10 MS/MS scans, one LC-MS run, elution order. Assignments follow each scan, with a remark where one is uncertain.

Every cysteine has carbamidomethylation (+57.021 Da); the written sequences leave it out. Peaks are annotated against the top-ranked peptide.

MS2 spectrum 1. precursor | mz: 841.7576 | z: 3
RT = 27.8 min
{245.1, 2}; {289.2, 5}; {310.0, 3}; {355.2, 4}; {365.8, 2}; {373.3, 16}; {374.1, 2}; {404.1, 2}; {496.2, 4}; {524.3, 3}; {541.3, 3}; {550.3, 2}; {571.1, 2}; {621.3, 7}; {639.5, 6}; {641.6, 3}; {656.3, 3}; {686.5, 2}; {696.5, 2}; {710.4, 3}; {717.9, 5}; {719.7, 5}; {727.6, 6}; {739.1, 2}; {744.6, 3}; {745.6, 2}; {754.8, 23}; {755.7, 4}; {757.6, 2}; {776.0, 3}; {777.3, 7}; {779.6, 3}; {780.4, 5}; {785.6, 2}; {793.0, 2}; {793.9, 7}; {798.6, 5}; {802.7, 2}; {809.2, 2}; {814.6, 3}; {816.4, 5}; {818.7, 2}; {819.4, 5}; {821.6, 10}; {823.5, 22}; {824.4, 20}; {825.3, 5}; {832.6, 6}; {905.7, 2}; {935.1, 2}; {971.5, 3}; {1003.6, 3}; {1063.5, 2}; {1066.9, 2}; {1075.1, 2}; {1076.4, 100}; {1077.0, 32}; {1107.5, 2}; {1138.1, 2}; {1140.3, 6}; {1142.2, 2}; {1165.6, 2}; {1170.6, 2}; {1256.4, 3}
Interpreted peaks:
289.2	y2+ +NR
404.1	y3+ +D
727.6	y12++
1076.4	y19++
1140.3	y20++ +Q
245.1	b2+ +MI
373.3	b3+ +Q
656.3	b6+ +PAD
754.8	b14++
355.2	b3-H2O+
374.1	b3+ iso1
Match: MIQPADTTVIHLSTVHHTHDNR (confidence 90%)
Modifications: none | Error: +2.4 ppm | Species: Cutibacterium granulosum

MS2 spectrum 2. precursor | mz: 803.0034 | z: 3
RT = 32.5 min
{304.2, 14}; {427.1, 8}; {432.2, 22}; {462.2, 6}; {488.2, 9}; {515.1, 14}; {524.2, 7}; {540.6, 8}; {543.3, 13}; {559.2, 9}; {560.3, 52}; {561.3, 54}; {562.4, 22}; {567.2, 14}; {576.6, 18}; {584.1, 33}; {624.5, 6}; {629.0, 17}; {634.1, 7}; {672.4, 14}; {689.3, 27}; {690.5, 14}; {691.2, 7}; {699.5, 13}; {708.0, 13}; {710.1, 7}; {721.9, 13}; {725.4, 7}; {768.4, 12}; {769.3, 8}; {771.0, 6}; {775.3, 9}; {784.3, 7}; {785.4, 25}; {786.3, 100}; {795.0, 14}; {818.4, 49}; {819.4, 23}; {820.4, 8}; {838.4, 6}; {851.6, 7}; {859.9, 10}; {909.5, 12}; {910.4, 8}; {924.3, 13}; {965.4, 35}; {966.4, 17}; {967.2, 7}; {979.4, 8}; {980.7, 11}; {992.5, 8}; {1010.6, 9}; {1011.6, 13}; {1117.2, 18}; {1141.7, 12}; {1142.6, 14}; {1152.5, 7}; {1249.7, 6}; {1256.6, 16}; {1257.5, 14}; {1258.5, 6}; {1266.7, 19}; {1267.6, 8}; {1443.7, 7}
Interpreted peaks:
304.2	y2+ +ER
432.2	y3+ +Q
561.3	y4+ +E
689.3	y5+ +Q
818.4	y6+ +E
965.4	y7+ +M[Oxidation]
576.6	y8++ +W
699.5	y10++ +MD
785.4	y12++ +AT
838.4	b8+
909.5	b9+ +A
1141.7	b11+ +TM
1256.6	b12+ +D
629.0	b12++
721.9	b13++ +W
859.9	b15++ +M[Oxidation]E
924.3	b16++ +Q
1117.2	b19++ +EQE
543.3	y4-H2O+
672.4	y5-NH3+
992.5	b10-H2O+
786.3	b14-H2O++
979.4	b17-H2O++
562.4	y4+ iso1
690.5	y5+ iso1
819.4	y6+ iso1
910.4	b9+ iso1
966.4	y7+ iso1
1257.5	b12+ iso1
Match: IGETHEGNATMDWM[Oxidation]EQEQER (confidence 99%)
Modifications: oxidation on M14 | Error: +1.3 ppm

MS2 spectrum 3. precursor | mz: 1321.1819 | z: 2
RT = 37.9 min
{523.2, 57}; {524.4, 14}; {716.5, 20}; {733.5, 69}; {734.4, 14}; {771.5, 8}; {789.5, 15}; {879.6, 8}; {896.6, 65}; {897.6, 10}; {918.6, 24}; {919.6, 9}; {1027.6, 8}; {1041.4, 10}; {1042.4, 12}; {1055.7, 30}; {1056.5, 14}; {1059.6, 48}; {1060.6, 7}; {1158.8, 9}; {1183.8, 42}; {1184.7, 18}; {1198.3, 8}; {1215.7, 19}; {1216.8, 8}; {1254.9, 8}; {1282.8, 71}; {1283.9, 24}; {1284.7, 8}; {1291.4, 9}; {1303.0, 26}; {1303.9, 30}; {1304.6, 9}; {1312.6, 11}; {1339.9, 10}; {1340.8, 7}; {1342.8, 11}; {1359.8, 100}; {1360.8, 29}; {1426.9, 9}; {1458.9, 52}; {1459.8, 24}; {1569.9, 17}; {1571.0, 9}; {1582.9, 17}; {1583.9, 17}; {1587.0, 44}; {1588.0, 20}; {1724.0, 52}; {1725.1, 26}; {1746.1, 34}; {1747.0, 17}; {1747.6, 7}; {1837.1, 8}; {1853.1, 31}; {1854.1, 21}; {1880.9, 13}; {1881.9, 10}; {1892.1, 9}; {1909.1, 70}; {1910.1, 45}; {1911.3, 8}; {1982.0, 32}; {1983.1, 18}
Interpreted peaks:
523.2	y4+
733.5	y6+ +PI
896.6	y7+ +Y
1059.6	y8+ +Y
1158.8	y9+ +V
1215.7	y10+ +G
1303.0	y11+ +S
1359.8	y12+ +G
1458.9	y13+ +V
1587.0	y14+ +Q
1724.0	y15+ +H
1853.1	y16+ +E
1982.0	y17+ +E
1198.3	y21++
789.5	b7+
918.6	b8+ +E
1055.7	b9+ +H
1183.8	b10+ +Q
1282.8	b11+ +V
1339.9	b12+ +G
1426.9	b13+ +S
1582.9	b15+ +GV
1746.1	b16+ +Y
1909.1	b17+ +Y
716.5	y6-NH3+
879.6	y7-NH3+
1342.8	y12-NH3+
1569.9	y14-NH3+
771.5	b7-H2O+
1892.1	b17-NH3+
1254.9	a11+
1312.6	prec-H2O++
524.4	y4+ iso1
734.4	y6+ iso1
897.6	y7+ iso1
919.6	b8+ iso1
1060.6	y8+ iso1
1184.7	b10+ iso1
1216.8	y10+ iso1
1283.9	b11+ iso1
1340.8	b12+ iso1
1360.8	y12+ iso1
1459.8	y13+ iso1
1571.0	y14-NH3+ iso1
1583.9	b15+ iso1
1588.0	y14+ iso1
1725.1	y15+ iso1
1747.0	b16+ iso1
1854.1	y16+ iso1
1910.1	b17+ iso1
1983.1	y17+ iso1
Match: FVTALKEEHQVGSGVYYPIPNHR (confidence 99%)
Modifications: none | Error: +1.7 ppm

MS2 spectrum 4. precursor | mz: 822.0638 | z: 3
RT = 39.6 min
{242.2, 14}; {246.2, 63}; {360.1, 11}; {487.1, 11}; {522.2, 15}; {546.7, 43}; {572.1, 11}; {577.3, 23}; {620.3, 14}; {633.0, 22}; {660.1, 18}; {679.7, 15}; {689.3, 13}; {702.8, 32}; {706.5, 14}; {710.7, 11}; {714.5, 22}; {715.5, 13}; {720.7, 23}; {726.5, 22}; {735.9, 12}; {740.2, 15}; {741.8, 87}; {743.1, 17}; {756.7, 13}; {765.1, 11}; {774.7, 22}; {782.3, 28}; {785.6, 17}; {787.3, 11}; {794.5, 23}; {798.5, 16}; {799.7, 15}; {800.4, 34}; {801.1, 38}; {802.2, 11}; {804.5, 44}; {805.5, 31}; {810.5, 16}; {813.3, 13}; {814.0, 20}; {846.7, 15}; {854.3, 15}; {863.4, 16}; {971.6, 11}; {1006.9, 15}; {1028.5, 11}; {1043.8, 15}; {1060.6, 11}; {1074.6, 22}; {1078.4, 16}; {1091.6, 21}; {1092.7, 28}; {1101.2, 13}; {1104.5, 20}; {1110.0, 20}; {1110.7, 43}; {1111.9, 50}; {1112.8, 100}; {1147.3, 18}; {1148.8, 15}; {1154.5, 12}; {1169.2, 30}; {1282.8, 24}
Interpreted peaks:
246.2	y2+ +AR
726.5	y6+
863.4	y7+ +H
1091.6	y9+ +PM
546.7	y9++
702.8	y12++ +SPE
1006.9	y18++
1111.9	y20++ +PI
741.8	y20+++
242.2	b2+ +KL
714.5	b6+
1060.6	b10+
801.1	b15++
1110.0	b20++
1074.6	y9-NH3+
971.6	b9-H2O+
1101.2	b20-H2O++
Match: KLPIFDGM[Oxidation]AASPEPMHDIHDAR (confidence 90%)
Modifications: oxidation on M8 | Error: +0.8 ppm | Species: Cutibacterium granulosum

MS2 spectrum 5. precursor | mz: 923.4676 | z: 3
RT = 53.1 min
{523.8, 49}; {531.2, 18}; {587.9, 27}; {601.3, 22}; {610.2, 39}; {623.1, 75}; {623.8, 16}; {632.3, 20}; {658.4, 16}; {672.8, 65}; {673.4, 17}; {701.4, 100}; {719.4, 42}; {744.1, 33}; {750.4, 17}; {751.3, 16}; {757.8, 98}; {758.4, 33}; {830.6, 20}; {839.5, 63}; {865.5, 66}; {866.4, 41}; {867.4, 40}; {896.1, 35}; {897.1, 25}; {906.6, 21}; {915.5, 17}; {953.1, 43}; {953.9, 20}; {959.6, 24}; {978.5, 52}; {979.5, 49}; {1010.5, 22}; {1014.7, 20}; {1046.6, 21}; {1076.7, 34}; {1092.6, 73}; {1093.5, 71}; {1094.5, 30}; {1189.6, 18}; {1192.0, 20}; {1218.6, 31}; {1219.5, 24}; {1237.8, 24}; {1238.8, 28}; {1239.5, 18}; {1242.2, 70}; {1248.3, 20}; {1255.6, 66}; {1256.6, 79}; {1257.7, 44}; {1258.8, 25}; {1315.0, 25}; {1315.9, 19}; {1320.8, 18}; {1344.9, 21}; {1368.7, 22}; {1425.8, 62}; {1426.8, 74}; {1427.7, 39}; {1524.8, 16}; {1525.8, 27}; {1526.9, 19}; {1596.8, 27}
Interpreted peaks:
750.4	y6+
865.5	y7+ +D
978.5	y8+ +L
1092.6	y9+ +N
1255.6	y10+ +Y
1368.7	y11+ +L
1425.8	y12+ +G
1524.8	y13+ +V
959.6	b9+
623.1	b12++ +TLA
672.8	b13++ +V
701.4	b14++ +G
757.8	b15++ +L
896.1	b17++ +YN
1010.5	b19++ +LD
866.4	y7+ iso1
Match: TGQPANRPHTLAVGLYNLDDDMLTR (confidence 90%)
Modifications: none | Error: +3.5 ppm

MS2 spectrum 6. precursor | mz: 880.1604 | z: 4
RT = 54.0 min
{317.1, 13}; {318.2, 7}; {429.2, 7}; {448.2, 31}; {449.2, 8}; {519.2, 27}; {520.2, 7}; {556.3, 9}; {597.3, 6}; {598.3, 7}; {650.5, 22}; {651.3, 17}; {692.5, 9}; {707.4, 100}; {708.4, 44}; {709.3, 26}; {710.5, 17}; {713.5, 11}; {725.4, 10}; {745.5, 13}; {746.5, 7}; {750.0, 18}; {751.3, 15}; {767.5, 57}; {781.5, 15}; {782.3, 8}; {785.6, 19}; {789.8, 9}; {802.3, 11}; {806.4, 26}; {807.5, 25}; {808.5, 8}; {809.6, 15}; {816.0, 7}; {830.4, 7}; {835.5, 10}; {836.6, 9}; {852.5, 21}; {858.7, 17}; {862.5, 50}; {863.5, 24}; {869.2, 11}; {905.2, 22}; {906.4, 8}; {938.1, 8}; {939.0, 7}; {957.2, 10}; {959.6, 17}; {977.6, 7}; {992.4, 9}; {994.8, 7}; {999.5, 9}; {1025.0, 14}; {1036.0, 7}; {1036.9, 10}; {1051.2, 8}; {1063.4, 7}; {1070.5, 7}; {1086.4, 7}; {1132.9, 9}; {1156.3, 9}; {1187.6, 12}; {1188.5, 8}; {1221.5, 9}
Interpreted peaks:
317.1	y3+ +AAR
448.2	y4+ +M
519.2	y5+ +A
707.4	y7+ +GM
806.4	y8+ +V
449.2	y4+ iso1
520.2	y5+ iso1
708.4	y7+ iso1
Match: TPGHPEYGHTDFVETTTGPLGSGTSNAVGMAMAAR (confidence 90%)
Modifications: none | Error: +2.5 ppm

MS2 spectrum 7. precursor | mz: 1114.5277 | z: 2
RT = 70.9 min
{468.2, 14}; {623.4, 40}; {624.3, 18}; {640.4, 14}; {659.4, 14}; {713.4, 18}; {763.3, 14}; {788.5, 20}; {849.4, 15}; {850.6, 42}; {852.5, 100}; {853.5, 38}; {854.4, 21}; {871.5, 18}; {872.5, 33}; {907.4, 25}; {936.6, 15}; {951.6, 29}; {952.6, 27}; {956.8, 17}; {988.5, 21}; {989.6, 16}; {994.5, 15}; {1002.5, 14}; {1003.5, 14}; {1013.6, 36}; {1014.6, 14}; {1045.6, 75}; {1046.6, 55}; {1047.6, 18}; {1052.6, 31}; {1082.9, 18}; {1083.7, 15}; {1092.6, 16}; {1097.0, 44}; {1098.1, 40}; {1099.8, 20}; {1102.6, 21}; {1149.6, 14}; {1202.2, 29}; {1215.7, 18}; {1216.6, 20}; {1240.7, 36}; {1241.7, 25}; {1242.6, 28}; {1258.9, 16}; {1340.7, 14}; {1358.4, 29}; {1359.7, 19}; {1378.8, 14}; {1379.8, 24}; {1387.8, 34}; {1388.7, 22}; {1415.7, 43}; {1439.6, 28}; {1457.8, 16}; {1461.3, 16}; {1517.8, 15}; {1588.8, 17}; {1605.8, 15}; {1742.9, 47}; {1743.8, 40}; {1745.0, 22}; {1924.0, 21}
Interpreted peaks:
623.4	y5+
852.5	y7+ +TQ
951.6	y8+ +V
1052.6	y9+ +T
1240.7	y11+ +MG
1387.8	y12+ +F
1742.9	y15+ +PEE
907.4	y16++ +A
988.5	b9+
1605.8	b15+
1092.6	y10-NH3+
468.2	b5-H2O+
1588.8	b15-NH3+
624.3	y5+ iso1
853.5	y7+ iso1
989.6	b9+ iso1
1241.7	y11+ iso1
1388.7	y12+ iso1
1743.8	y15+ iso1
Match: VTVDAPEEFMGTVTQMM[Oxidation]GLR (confidence 65%); else VTVDAPEEFMGTVTQM[Oxidation]MGLR (confidence 25%)
Positional isomers that this scan does not fully resolve.
Species: Cutibacterium granulosum

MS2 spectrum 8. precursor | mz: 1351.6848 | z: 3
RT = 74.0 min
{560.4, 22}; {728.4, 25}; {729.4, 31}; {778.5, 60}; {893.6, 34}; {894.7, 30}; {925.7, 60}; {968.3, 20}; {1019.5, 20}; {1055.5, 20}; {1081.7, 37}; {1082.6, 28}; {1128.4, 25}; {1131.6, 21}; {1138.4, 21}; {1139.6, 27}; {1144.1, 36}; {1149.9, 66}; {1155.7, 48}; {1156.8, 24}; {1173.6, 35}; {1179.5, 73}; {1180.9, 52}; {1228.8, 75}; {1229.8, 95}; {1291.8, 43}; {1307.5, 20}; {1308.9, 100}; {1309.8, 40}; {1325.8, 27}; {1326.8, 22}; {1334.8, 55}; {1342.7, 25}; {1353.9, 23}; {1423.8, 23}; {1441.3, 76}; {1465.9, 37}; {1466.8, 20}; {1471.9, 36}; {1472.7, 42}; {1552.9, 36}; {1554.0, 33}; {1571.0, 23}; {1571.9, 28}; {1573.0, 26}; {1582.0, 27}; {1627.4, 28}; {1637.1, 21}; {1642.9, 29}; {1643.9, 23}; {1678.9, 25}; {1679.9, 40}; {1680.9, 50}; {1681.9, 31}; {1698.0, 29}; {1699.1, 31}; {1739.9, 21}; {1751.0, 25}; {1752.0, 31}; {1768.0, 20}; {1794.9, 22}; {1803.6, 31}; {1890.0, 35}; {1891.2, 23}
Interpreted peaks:
560.4	y5+
893.6	y8+ +FSV
1131.6	y10+ +TH
1228.8	y11+ +P
1342.7	y12+ +N
1471.9	y13+ +E
1571.0	y14+ +V
1890.0	y17+ +TFA
1552.9	y29++
1173.6	b10+
1582.0	b14+
1768.0	b16+ +DA
1291.8	b24++
1698.0	b31++
729.4	y7-NH3+
1325.8	y12-NH3+
1019.5	b9-NH3+
1155.7	b10-H2O+
1678.9	b15-H2O+
1679.9	b15-NH3+
1751.0	b16-NH3+
1571.9	b29-H2O++
728.4	b6-NH3+ or y7-H2O+
1179.5	y22++ or y33+++
1156.8	b10-H2O+ iso1
1326.8	y12-NH3+ iso1
1680.9	b15-NH3+ iso1
1752.0	b16-NH3+ iso1
1891.2	y17+ iso1
Match: QLEFNLGFSHPVIVDAPEGITFAVENPTHFSVQGIDK (confidence 90%)
Modifications: none | Error: +0.1 ppm | Species: Cutibacterium granulosum

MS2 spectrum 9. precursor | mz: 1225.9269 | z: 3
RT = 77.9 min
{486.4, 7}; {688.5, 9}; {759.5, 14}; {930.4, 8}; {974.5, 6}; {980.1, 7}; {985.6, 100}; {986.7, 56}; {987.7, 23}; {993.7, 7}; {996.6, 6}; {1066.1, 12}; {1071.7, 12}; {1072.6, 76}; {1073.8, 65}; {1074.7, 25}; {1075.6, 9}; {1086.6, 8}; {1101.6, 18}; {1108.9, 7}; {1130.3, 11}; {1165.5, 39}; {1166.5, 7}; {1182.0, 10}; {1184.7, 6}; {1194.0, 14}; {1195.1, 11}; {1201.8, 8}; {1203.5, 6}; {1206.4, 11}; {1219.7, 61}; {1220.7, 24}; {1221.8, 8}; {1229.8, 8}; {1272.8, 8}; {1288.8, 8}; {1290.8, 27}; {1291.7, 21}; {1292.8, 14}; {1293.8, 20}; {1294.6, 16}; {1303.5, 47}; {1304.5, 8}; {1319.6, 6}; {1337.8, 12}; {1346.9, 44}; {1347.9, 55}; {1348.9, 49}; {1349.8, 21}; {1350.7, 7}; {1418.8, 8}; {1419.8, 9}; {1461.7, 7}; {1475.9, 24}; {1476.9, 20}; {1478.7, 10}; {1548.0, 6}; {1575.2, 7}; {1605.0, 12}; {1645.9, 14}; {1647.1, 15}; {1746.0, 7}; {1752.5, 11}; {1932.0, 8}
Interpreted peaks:
486.4	y4+
688.5	y6+ +AM
759.5	y7+ +A
985.6	y9+ +PE
1072.6	y10+ +S
1219.7	y11+ +F
1290.8	y12+ +A
1347.9	y13+ +G
1418.8	y14+ +A
1475.9	y15+ +G
1746.0	y19+
930.4	y20++ +I
1165.5	b24++
1194.0	b25++ +G
1201.8	y11-H2O+
1272.8	y12-H2O+
1293.8	b27-H2O++
986.7	y9+ iso1
1073.8	y10+ iso1
1220.7	y11+ iso1
1291.7	y12+ iso1
1348.9	y13+ iso1
1476.9	y15+ iso1
Match: DDFFPQADMIAGHSVGEIAAGAGAGAFSPEAAMVLVR (confidence 90%)
Modifications: none | Error: +2.5 ppm | Species: Cutibacterium granulosum

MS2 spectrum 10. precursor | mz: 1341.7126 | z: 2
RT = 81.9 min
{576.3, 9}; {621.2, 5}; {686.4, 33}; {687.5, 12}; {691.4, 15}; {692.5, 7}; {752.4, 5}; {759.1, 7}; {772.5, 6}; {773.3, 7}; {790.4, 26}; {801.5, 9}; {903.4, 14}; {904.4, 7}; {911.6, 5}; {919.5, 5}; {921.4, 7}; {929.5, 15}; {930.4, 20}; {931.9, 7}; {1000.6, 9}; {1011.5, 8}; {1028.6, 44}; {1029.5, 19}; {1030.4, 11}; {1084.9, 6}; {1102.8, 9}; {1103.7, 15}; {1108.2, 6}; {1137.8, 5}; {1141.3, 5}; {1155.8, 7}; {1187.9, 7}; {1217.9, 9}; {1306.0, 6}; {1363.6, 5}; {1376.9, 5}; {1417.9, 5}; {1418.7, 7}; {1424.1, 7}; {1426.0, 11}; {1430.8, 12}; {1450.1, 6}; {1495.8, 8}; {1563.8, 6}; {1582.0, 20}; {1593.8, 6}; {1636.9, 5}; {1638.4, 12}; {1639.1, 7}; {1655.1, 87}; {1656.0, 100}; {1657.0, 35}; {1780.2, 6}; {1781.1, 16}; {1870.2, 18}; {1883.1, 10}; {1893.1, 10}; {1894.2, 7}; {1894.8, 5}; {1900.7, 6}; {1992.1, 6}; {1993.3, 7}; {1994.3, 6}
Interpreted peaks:
576.3	y5+
691.4	y6+ +D
790.4	y7+ +V
903.4	y8+ +I
1102.8	y10+ +QA
1655.1	y15+
1137.8	y20++
686.4	b6+
929.5	b8+ +QD
1028.6	b9+ +V
1893.1	b17+
1992.1	b18+ +V
772.5	y7-H2O+
773.3	y7-NH3+
1636.9	y15-H2O+
1011.5	b9-NH3+
1563.8	b14-NH3+
1000.6	a9+
687.5	b6+ iso1
692.5	y6+ iso1
904.4	y8+ iso1
1029.5	b9+ iso1
1656.0	y15+ iso1
1894.2	b17+ iso1
1993.3	b18+ iso1
Match: [Gln->pyro-Glu]-QLLANYQDVPQTLIQAIVDSNTVR (confidence 90%)
Modifications: cyclisation to pyroglutamate on the N-terminus | Error: +3.1 ppm

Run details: Sample from Cutibacterium granulosum DSM 20700. Digestion was done with trypsin. These are CID spectra acquired on Orbitrap Fusion Lumos. Fragments were measured at unit resolution, so match them within 0.5 m/z.